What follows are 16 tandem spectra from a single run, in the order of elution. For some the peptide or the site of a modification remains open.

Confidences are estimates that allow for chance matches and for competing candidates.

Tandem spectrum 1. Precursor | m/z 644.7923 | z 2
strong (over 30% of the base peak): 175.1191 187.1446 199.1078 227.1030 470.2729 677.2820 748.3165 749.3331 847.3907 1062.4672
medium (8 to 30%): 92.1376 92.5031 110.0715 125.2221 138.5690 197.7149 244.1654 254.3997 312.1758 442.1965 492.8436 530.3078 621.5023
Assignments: [(175.1191, "y1 +R"), (677.2820, "y7"), (748.3165, "y8 +A"), (847.3907, "y9 +V"), (1062.4672, "y11 +TN"), (227.1030, "b2 +PE"), (442.1965, "b4 +TN"), (199.1078, "a2")]
Candidates: {"PETNVAGGSGEDR": "90%"}
PTMs: none
Matched intensity: 57%

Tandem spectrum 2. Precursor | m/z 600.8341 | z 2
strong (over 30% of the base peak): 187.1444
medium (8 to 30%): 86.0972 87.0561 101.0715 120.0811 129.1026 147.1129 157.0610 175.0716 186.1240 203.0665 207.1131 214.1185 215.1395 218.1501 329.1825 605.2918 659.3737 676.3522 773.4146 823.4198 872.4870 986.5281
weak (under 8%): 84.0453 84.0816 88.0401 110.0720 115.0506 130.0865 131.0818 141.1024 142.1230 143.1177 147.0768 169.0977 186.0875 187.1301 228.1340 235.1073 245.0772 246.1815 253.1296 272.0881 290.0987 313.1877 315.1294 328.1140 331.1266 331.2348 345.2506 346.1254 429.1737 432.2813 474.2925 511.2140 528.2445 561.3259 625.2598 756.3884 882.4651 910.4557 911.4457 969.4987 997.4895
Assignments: [(147.1129, "y1 +K"), (246.1815, "y2 +V"), (345.2506, "y3 +V"), (474.2925, "y4 +E"), (659.3737, "y6 +GQ"), (773.4146, "y7 +N"), (872.4870, "y8 +V"), (986.5281, "y9 +N"), (215.1395, "b2 +TL"), (329.1825, "b3 +N"), (129.1026, "y1-H2O"), (130.0865, "y1-NH3"), (756.3884, "y7-NH3"), (969.4987, "y9-NH3"), (187.1444, "a2"), (186.0875, "int(GQ)"), (186.1240, "int(NV-CO)"), (214.1185, "int(NV)"), (228.1340, "int(LN)"), (315.1294, "int(GQE)"), (429.1737, "int(NGQE)"), (84.0453, "immonium E-H2O"), (84.0816, "immonium K-NH3"), (86.0972, "immonium L/I"), (87.0561, "immonium N"), (101.0715, "immonium Q")]
Candidates: {"TLNVNGQEVVK": "99%"}
PTMs: none
Matched intensity: 58%
Specificity: one end was not made by the enzyme

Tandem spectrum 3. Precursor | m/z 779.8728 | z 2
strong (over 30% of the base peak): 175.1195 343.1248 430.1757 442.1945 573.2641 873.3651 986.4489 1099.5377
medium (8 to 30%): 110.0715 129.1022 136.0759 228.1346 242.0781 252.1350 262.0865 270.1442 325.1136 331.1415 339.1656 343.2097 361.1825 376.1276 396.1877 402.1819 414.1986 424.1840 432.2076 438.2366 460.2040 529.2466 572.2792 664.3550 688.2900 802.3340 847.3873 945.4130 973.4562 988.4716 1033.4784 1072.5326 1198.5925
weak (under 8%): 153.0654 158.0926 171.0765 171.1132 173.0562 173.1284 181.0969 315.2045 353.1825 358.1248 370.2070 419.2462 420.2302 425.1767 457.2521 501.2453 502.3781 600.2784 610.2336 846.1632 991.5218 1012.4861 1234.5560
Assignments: [(175.1195, "y1 +R"), (361.1825, "y3 +AD"), (573.2641, "y5 +PD"), (688.2900, "y6 +D"), (802.3340, "y7 +N"), (873.3651, "y8 +A"), (986.4489, "y9 +L"), (1099.5377, "y10 +I"), (1198.5925, "y11 +V"), (173.0562, "b2 +N(+0.98)G"), (460.2040, "b5 +STV"), (158.0926, "y1-NH3"), (242.0781, "b3-H2O"), (343.1248, "b4-H2O"), (442.1945, "b5-H2O"), (432.2076, "a5"), (414.1986, "int(LAND)")]
Candidates: {"N(+0.98)GSTVILANDPDADR": "99%"}
PTMs: deamidation on N1
Matched intensity: 48%

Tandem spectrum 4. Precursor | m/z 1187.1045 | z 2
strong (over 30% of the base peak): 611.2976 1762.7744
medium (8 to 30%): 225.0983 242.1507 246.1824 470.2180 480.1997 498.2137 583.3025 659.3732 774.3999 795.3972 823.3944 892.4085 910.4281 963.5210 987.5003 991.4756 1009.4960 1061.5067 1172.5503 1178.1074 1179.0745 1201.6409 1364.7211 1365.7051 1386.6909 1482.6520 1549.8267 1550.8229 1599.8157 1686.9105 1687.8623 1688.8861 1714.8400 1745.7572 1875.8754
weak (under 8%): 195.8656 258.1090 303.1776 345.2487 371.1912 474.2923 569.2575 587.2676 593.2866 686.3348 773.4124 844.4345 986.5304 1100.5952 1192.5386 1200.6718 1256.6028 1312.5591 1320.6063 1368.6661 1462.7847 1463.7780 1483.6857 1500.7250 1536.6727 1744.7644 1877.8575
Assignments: [(246.1824, "y2 +VK"), (345.2487, "y3 +V"), (474.2923, "y4 +E"), (659.3732, "y6 +GQ"), (774.3999, "y7 +N(+0.98)"), (987.5003, "y9 +NV"), (1100.5952, "y10 +L"), (1201.6409, "y11 +T"), (1364.7211, "y12 +Y"), (1463.7780, "y13 +V"), (1550.8229, "y14 +S"), (1687.8623, "y15 +H"), (844.4345, "y15²⁺"), (242.1507, "b2 +LQ"), (371.1912, "b3 +E"), (587.2676, "b5 +SE"), (686.3348, "b6 +V"), (823.3944, "b7 +H"), (910.4281, "b8 +S"), (1009.4960, "b9 +V"), (1172.5503, "b10 +Y"), (1386.6909, "b12 +TL"), (1500.7250, "b13 +N"), (1599.8157, "b14 +V"), (1714.8400, "b15 +N(+0.98)"), (569.2575, "b5-H2O"), (892.4085, "b8-H2O"), (991.4756, "b9-H2O"), (1368.6661, "b12-H2O"), (795.3972, "a7"), (1178.1074, "precursor-H2O²⁺"), (225.0983, "int(HS)"), (258.1090, "int(QE)")]
Candidates: {"LQESEVHSVYTLNVN(+0.98)GQEVVK": "99%"}
PTMs: deamidation on N15
Matched intensity: 47%

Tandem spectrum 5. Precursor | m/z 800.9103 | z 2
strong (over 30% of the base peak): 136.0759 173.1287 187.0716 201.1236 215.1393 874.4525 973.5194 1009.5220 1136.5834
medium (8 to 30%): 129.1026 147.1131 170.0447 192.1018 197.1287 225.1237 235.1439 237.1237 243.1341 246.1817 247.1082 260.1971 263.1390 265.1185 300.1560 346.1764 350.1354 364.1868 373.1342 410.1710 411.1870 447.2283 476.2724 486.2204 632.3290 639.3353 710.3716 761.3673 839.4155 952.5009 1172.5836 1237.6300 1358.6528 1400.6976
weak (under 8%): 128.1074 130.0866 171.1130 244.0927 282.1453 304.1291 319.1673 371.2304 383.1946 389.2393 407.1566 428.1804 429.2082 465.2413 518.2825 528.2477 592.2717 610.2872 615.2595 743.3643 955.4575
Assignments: [(147.1131, "y1 +K"), (260.1971, "y2 +L"), (389.2393, "y3 +E"), (518.2825, "y4 +E"), (632.3290, "y5 +N"), (761.3673, "y6 +E"), (874.4525, "y7 +L"), (973.5194, "y8 +V"), (1136.5834, "y9 +Y"), (1237.6300, "y10 +T"), (1400.6976, "y11 +Y"), (201.1236, "b2 +TV"), (364.1868, "b3 +Y"), (129.1026, "y1-H2O"), (130.0866, "y1-NH3"), (371.2304, "y3-H2O"), (743.3643, "y6-H2O"), (346.1764, "b3-H2O"), (447.2283, "b4-H2O"), (610.2872, "b5-H2O"), (173.1287, "a2"), (215.1393, "int(LE-CO)"), (225.1237, "int(LE-H2O)"), (235.1439, "int(VY-CO)"), (237.1237, "int(YT-CO)"), (243.1341, "int(LE)"), (244.0927, "int(EN)"), (247.1082, "int(YT-H2O)"), (263.1390, "int(VY)"), (265.1185, "int(YT)"), (373.1342, "int(ENE)"), (410.1710, "int(YTY-H2O)"), (428.1804, "int(YTY)"), (486.2204, "int(LENE)"), (136.0759, "immonium Y")]
Candidates: {"TVYTYVLENEELK": "99%"}
PTMs: none
Matched intensity: 69%
Specificity: one end was not made by the enzyme

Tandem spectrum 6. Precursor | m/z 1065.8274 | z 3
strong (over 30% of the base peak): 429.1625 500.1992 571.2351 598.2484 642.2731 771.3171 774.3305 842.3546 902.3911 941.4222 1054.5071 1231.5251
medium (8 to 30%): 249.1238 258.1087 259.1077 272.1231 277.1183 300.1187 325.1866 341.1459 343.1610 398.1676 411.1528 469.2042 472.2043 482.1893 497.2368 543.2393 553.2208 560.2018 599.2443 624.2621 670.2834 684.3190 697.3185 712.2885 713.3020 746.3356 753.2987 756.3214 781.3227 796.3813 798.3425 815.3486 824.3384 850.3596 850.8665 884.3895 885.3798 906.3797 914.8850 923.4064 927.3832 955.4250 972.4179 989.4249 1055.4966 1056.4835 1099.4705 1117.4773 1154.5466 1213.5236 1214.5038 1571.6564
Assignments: [(1056.4835, "y11"), (277.1183, "b2 +EF"), (774.3305, "b7"), (902.3911, "b8 +Q"), (989.4249, "b9 +S"), (1117.4773, "b10 +Q"), (1231.5251, "b11 +N"), (1571.6564, "b14 +PNE"), (941.4222, "y10-H2O"), (259.1077, "b2-H2O"), (560.2018, "b5-H2O"), (756.3214, "b7-H2O"), (884.3895, "b8-H2O"), (1099.4705, "b10-H2O"), (1213.5236, "b11-H2O"), (1214.5038, "b11-NH3"), (249.1238, "a2"), (746.3356, "a7"), (258.1087, "int(EGA)"), (272.1231, "int(EAA)"), (300.1187, "int(PDS)"), (325.1866, "int(PVQ)"), (341.1459, "int(PNE)"), (343.1610, "int(EAAA)"), (398.1676, "int(PNEG)"), (429.1625, "int(PDSE)"), (469.2042, "int(PNEGA)"), (500.1992, "int(PDSEA)"), (571.2351, "int(PDSEAA)"), (598.2484, "int(PNEGAE)")]
Candidates: {"EFEDGPVQSQNPNEGAEVVIPDSEAAAEAVP": "90%"}
PTMs: none
Matched intensity: 52%
Specificity: one end was not made by the enzyme

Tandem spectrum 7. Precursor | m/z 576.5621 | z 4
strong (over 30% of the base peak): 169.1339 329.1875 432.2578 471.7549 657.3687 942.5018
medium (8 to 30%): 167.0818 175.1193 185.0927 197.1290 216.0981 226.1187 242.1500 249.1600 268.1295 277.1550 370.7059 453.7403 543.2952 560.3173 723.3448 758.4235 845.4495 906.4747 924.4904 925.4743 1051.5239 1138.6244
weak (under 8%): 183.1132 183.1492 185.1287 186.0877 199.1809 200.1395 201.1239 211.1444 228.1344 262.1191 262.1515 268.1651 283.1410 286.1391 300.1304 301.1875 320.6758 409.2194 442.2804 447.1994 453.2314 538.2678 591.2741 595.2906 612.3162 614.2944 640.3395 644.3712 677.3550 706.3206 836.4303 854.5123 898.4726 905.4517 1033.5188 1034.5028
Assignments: [(175.1193, "y1 +R"), (262.1515, "y2 +S"), (432.2578, "y4 +GI"), (560.3173, "y5 +Q"), (657.3687, "y6 +P"), (329.1875, "y6²⁺"), (758.4235, "y7 +T"), (845.4495, "y8 +S"), (942.5018, "y9 +P"), (471.7549, "y9²⁺"), (1138.6244, "y11 +PV"), (277.1550, "b2 +YL"), (538.2678, "b4 +FN"), (595.2906, "b5 +G"), (723.3448, "b6 +Q"), (836.4303, "b7 +L"), (1051.5239, "b10 +SAG"), (543.2952, "y5-NH3"), (640.3395, "y6-NH3"), (320.6758, "y6-NH3²⁺"), (370.7059, "y7-H2O²⁺"), (924.4904, "y9-H2O"), (925.4743, "y9-NH3"), (706.3206, "b6-NH3"), (905.4517, "b8-H2O"), (1033.5188, "b10-H2O"), (1034.5028, "b10-NH3"), (249.1600, "a2"), (167.0818, "int(PS-H2O)"), (169.1339, "int(PV-CO)"), (183.1132, "int(LS-H2O)"), (183.1492, "int(LP-CO)"), (185.0927, "int(PS)"), (186.0877, "int(GQ)"), (197.1290, "int(PV)"), (201.1239, "int(LS)"), (211.1444, "int(LP)"), (216.0981, "int(SAG)"), (226.1187, "int(PQ)"), (242.1500, "int(QL)"), (262.1191, "int(FN)"), (268.1295, "int(PST-H2O)"), (268.1651, "int(GLP)"), (283.1410, "int(PQG)"), (286.1391, "int(PST)"), (300.1304, "int(NGQ)"), (447.1994, "int(FNGQ)")]
Candidates: {"YLFNGQLSAGLPVPSTPQGISR as its M+1 isotope": "99%"}
PTMs: none
Matched intensity: 88%

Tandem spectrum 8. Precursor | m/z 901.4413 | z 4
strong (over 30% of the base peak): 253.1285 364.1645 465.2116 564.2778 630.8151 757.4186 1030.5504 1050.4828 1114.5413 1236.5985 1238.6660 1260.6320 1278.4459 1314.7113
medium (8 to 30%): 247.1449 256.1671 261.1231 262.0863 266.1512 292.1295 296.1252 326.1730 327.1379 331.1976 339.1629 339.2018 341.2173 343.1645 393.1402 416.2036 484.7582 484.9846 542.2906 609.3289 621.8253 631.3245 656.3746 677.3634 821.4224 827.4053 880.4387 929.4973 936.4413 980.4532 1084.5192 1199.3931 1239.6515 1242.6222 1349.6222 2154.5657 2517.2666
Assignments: [(364.1645, "y3 +C(+57.02)GK"), (465.2116, "y4 +T"), (564.2778, "y5 +V"), (677.3634, "y6 +I"), (821.4224, "y8 +GS"), (1050.4828, "y10 +DN"), (1260.6320, "y12 +PI"), (630.8151, "y12²⁺"), (341.2173, "b3 +LNI"), (542.2906, "b5 +SN"), (1242.6222, "y12-H2O"), (326.1730, "int(PID)"), (339.2018, "int(QPI)"), (393.1402, "int(YND)")]
Candidates: {"LNISNVQSNLTYNDIETEYQPIDNGSIVTC(+57.02)GK as its M+3 isotope": "85%"}
PTMs: carbamidomethylation on C30
Matched intensity: 38%

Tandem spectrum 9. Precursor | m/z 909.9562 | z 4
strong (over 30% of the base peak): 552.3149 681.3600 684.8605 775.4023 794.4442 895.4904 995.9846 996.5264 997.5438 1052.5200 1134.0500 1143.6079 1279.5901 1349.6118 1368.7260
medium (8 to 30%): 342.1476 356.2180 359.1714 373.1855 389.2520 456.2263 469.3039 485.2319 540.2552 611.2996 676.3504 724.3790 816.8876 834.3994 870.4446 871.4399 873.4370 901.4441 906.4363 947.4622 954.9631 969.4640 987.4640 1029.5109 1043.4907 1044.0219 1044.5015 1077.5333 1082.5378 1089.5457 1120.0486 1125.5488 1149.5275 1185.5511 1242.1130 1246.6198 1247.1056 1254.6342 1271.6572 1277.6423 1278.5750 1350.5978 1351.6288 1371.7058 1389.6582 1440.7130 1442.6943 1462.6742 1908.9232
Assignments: [(389.2520, "y3 +TLR"), (552.3149, "y4 +Y"), (681.3600, "y5 +E"), (794.4442, "y6 +I"), (895.4904, "y7 +T"), (996.5264, "y8 +T"), (1143.6079, "y9 +F"), (1271.6572, "y10 +Q"), (1368.7260, "y11 +P"), (684.8605, "y11²⁺"), (359.1714, "b3 +NPF"), (456.2263, "b4 +P"), (969.4640, "b9"), (485.2319, "b9²⁺"), (1082.5378, "b10 +I"), (834.3994, "b15²⁺"), (995.9846, "b18²⁺ +PPE"), (1052.5200, "b19²⁺ +L"), (1134.0500, "b20²⁺ +Y"), (1246.6198, "b22²⁺ +PQ"), (1254.6342, "y10-NH3"), (676.3504, "y11-NH3²⁺"), (342.1476, "b3-NH3"), (987.4640, "b18-NH3²⁺"), (1044.0219, "b19-NH3²⁺"), (1125.5488, "b20-NH3²⁺"), (373.1855, "int(PQF)"), (540.2552, "int(PAHYA)"), (611.2996, "int(PAHYAA)")]
Candidates: {"NPFPAHYAAIAEDNRPPELYPQFTTIEYTLR as its M+2 isotope": "99%"}
PTMs: none
Matched intensity: 62%

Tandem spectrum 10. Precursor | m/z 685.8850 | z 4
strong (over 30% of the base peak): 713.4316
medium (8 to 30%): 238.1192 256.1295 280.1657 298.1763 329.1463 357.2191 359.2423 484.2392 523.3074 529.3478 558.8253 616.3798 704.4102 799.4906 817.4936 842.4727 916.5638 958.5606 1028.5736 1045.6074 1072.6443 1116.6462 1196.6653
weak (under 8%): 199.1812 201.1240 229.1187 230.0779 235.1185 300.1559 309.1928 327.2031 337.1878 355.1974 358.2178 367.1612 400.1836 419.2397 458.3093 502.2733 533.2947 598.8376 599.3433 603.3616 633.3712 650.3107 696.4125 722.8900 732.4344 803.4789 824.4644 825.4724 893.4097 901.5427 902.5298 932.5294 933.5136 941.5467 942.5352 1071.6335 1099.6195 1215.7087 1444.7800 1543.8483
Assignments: [(359.2423, "y3 +ALR"), (458.3093, "y4 +V"), (529.3478, "y5 +A"), (616.3798, "y6 +S"), (713.4316, "y7 +P"), (357.2191, "y7²⁺"), (842.4727, "y8 +E"), (941.5467, "y9 +V"), (1028.5736, "y10 +S"), (1099.6195, "y11 +A"), (1196.6653, "y12 +P"), (598.8376, "y12²⁺"), (419.2397, "b4"), (603.3616, "b6 +LA"), (704.4102, "b7 +T"), (817.4936, "b8 +L"), (916.5638, "b9 +V"), (1045.6074, "b10 +E"), (523.3074, "b10²⁺"), (1116.6462, "b11 +A"), (558.8253, "b11²⁺"), (1215.7087, "b12 +V"), (1444.7800, "b14 +ND"), (722.8900, "b14²⁺"), (1543.8483, "b15 +V"), (696.4125, "y7-NH3"), (824.4644, "y8-H2O"), (799.4906, "b8-H2O"), (201.1240, "int(VE-CO)"), (229.1187, "int(VE)"), (230.0779, "int(ND)"), (235.1185, "int(PH)"), (238.1192, "int(PAS-H2O)"), (256.1295, "int(PAS)"), (300.1559, "int(VEA)"), (329.1463, "int(VND)"), (355.1974, "int(VPAS)"), (400.1836, "int(AVND)"), (484.2392, "int(PASVE)"), (633.3712, "int(PHLATL)"), (599.3433, "y12²⁺+i"), (825.4724, "y8-H2O+i")]
Candidates: {"IAPHLATLVEAVNDVPASVEPSAVALR as its M+1 isotope": "99%"}
PTMs: none
Matched intensity: 79%

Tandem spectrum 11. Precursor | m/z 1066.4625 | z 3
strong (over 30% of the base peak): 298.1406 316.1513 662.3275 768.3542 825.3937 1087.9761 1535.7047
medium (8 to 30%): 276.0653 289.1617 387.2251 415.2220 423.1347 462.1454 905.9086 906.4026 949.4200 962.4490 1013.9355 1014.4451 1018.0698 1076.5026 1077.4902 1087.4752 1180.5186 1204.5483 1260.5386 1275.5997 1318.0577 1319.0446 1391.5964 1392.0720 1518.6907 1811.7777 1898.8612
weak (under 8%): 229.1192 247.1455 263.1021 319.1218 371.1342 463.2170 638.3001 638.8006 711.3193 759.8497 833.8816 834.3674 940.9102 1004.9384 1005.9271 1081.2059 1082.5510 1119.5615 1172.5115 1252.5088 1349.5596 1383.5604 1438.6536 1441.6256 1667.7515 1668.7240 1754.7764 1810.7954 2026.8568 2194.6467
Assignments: [(289.1617, "y2 +NR"), (662.3275, "y5 +PFE"), (825.3937, "y6 +Y"), (962.4490, "y7 +H"), (1076.5026, "y8 +N"), (1204.5483, "y9 +Q"), (1275.5997, "y10 +A"), (638.3001, "y10²⁺"), (1438.6536, "y11 +Y"), (1535.7047, "y12 +P"), (768.3542, "y12²⁺"), (833.8816, "y13²⁺ +M"), (1810.7954, "y15 +GS"), (905.9086, "y15²⁺"), (949.4200, "y16²⁺ +S"), (2026.8568, "y17 +E"), (1013.9355, "y17²⁺"), (1087.4752, "y18²⁺ +F"), (1180.5186, "y19²⁺ +W"), (1260.5386, "y20²⁺ +C(+57.02)"), (1318.0577, "y21²⁺ +D"), (1391.5964, "y22²⁺ +F"), (316.1513, "b3 +VSE"), (415.2220, "b4 +V"), (711.3193, "y11-NH3²⁺"), (1518.6907, "y12-NH3"), (759.8497, "y12-NH3²⁺"), (940.9102, "y16-NH3²⁺"), (1004.9384, "y17-H2O²⁺"), (298.1406, "b3-H2O"), (387.2251, "a4"), (229.1192, "int(EV)"), (247.1455, "int(VF)"), (263.1021, "int(FD)"), (276.0653, "int(DC(+57.02))"), (423.1347, "int(FDC(+57.02))"), (462.1454, "int(DC(+57.02)W)"), (463.2170, "int(SEVF)"), (638.8006, "y10²⁺+i"), (906.4026, "y15²⁺+i"), (1014.4451, "y17²⁺+i"), (1087.9761, "y18²⁺+i")]
Candidates: {"VSEVFDC(+57.02)WFESGSMPYAQNHYPFENR as its M+1 isotope": "99%"}
PTMs: carbamidomethylation on C7
Matched intensity: 79%

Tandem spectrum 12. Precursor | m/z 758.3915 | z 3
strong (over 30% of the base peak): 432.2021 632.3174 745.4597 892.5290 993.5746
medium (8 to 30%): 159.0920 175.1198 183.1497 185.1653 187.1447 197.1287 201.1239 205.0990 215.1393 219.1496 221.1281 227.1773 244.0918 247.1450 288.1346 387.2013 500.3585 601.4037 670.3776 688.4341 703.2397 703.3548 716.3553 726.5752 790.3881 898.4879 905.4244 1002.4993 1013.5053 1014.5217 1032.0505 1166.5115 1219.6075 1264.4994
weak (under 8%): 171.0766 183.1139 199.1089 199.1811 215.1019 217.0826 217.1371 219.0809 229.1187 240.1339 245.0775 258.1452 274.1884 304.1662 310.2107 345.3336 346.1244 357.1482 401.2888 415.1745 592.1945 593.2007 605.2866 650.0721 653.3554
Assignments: [(175.1198, "y1 +R"), (401.2888, "y3 +LL"), (500.3585, "y4 +V"), (601.4037, "y5 +T"), (688.4341, "y6 +S"), (745.4597, "y7 +G"), (892.5290, "y8 +F"), (993.5746, "y9 +T"), (1013.5053, "y19²⁺"), (247.1450, "b2 +VF"), (304.1662, "b3 +G"), (1166.5115, "b11"), (387.2013, "b4-H2O"), (716.3553, "b7-H2O"), (219.1496, "a2"), (240.1339, "int(GTV-H2O)"), (258.1452, "int(GTV)"), (346.1244, "int(TED)")]
Candidates: {"VFGTVTEDMDALTFGSTVLLR as its M+1 isotope": "99%"}
PTMs: none
Matched intensity: 42%

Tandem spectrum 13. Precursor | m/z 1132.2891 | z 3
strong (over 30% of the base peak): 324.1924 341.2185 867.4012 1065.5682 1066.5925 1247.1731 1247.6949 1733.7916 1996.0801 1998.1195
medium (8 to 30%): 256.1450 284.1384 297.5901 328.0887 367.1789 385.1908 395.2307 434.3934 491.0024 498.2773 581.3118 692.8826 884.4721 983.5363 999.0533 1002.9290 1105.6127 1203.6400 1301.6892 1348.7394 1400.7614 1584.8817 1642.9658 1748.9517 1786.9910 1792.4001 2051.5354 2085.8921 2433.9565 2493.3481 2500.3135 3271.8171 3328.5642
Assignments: [(1065.5682, "y9"), (1301.6892, "y11 +VH"), (1400.7614, "y12 +V"), (1584.8817, "y14 +AL"), (1996.0801, "y18"), (1105.6127, "y20²⁺ +TL"), (2493.3481, "y22 +PW"), (1247.1731, "y22²⁺"), (341.2185, "b3 +QLV"), (324.1924, "b3-NH3"), (395.2307, "b4-NH3"), (581.3118, "b5-NH3")]
Candidates: {"QLVAWTTTPWTLPSNLALVVHPDMLYVVTK as its M+1 isotope": "90%"}
PTMs: none
Matched intensity: 33%

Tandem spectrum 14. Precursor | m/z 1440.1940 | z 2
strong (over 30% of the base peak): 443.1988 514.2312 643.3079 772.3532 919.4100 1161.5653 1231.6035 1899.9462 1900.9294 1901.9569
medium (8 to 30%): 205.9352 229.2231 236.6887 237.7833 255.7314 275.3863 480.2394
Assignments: [(480.2394, "y4"), (643.3079, "y5 +Y"), (772.3532, "y6 +E"), (919.4100, "y7 +F"), (1231.6035, "y10 +AQL"), (1899.9462, "y16"), (443.1988, "b4-NH3"), (514.2312, "b5-NH3")]
Candidates: {"QTMVAMSQTPEESLLAQLFEYGFEK as its M+2 isotope": "90%"}
PTMs: none
Matched intensity: 49%

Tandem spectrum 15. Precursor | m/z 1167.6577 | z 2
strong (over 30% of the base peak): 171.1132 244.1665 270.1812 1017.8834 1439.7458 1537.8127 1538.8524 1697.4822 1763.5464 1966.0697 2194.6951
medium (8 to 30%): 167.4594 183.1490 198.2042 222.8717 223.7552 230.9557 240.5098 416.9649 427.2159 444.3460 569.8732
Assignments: [(244.1665, "y2 +PK"), (1538.8524, "y13"), (171.1132, "b2 +VA"), (270.1812, "b3 +V"), (427.2159, "int(PITD)")]
Candidates: {"VAVVPITDVIETFNTLYTLPK as its M+1 isotope": "60%"}

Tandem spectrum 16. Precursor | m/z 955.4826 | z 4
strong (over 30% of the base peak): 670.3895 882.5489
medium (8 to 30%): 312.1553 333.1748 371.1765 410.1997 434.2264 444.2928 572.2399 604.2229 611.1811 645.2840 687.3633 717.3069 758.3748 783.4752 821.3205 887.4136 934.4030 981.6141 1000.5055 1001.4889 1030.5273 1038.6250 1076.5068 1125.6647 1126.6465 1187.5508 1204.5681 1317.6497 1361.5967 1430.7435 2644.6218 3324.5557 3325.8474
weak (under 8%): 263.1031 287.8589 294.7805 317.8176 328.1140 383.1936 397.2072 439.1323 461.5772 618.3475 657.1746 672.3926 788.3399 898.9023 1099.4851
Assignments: [(444.2928, "y4"), (670.3895, "y6 +PE"), (783.4752, "y7 +I"), (882.5489, "y8 +V"), (981.6141, "y9 +V"), (1038.6250, "y10 +G"), (1125.6647, "y11 +S"), (758.3748, "b7"), (887.4136, "b8 +E"), (1000.5055, "b9 +L"), (312.1553, "int(PVD)"), (328.1140, "int(PDD)"), (371.1765, "int(PIC(+57.02))"), (383.1936, "int(PVDA)"), (397.2072, "int(IPEG)"), (439.1323, "int(C(+57.02)YD)"), (604.2229, "int(PDDFE)"), (717.3069, "int(PDDFEL)")]
Candidates: {"AVIPDDFELPVDAFDIPIC(+57.02)YDGDLSGVVIPEGLVR as its M+3 isotope": "90%"}
PTMs: carbamidomethylation on C19
Matched intensity: 54%

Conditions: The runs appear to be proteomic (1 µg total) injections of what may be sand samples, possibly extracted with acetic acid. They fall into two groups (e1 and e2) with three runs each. Digestion of the proteins employed trypsin. These are HCD spectra.